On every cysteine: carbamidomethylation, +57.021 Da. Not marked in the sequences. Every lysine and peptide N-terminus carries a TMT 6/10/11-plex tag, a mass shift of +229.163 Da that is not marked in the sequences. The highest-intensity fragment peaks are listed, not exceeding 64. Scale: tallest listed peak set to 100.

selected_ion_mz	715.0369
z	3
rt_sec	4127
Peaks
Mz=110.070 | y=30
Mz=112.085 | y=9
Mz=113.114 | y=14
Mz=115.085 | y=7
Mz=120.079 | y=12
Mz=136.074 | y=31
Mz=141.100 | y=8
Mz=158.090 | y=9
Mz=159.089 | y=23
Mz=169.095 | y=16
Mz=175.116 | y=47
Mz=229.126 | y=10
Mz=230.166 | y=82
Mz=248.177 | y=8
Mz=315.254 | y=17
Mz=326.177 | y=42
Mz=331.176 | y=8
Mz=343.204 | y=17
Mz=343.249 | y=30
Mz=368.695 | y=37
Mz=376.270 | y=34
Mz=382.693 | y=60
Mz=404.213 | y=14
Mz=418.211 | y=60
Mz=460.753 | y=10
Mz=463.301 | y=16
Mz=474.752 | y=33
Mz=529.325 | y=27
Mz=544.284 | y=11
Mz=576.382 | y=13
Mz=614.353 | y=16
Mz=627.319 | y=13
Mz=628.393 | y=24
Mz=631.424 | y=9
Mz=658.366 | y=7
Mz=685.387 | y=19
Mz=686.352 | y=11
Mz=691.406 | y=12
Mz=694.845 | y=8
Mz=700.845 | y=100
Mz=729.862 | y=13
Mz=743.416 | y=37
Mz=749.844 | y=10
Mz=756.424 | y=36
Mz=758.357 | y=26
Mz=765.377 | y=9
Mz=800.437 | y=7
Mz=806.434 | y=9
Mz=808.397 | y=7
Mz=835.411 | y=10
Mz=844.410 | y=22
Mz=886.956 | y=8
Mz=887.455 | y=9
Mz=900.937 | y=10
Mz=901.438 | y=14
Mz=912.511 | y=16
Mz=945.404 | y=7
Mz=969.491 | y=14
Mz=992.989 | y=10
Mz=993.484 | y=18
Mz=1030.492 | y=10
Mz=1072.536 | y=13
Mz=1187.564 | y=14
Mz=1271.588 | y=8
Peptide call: LWVN[+0.9840]GRDCGVAATGLPAR
Confidence in the match: confident, 99%
Modified residues: deamidation on N4 | Calculated mass: 2142.1207 Da | Precursor error: -14.8 ppm | Matched intensity: 57% | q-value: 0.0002 | Source protein: Neuralized-like protein 4 (Neurl4, Q5NCX5) | Residues: 173-190 | Residues whose order the peaks leave open: G9-V10, T13-G14, P16-A17
Interpreted peaks: 175.116 [y1], 343.204 [y3], 614.353 [y6], 685.387 [y7], 756.424 [y8], 912.511 [y10], 1072.536 [y11], 1187.564 [y12], 700.845 [y14 2+], 758.357 [y15 2+], 900.937 [y17 2+], 343.249 [b1], 529.325 [b2], 628.393 [b3], 743.416 [b4], 800.437 [b5], 729.862 [b11 2+], 765.377 [b12 2+], 844.410 [b14 2+], 158.090 [y1-NH3], 229.126 [y2-NH3], 326.177 [y3-NH3], 749.844 [y15-NH3 2+], 1271.588 [b9-NH3], 835.411 [b14-H2O 2+], 315.254 [a1], 141.100 [int(PA-CO)], 169.095 [int(PA)], 112.085 [Imm-R-NH3], 159.089 [Imm-W], 230.166 [cleaved tag], 901.438 [y17 2+ M+1]

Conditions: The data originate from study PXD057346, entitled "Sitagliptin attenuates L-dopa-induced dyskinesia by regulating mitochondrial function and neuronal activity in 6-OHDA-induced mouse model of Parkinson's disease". Taxon: Mus musculus. Recorded for this sample: run type: fraction series; material: striatum; mixed conditions: vehicle + L-dopa and sitagliptin + L-dopa; fraction: fraction 09. The digesting enzyme was trypsin. The peptide ions were fragmented by HCD; the mass spectrometer was Orbitrap Exploris 240.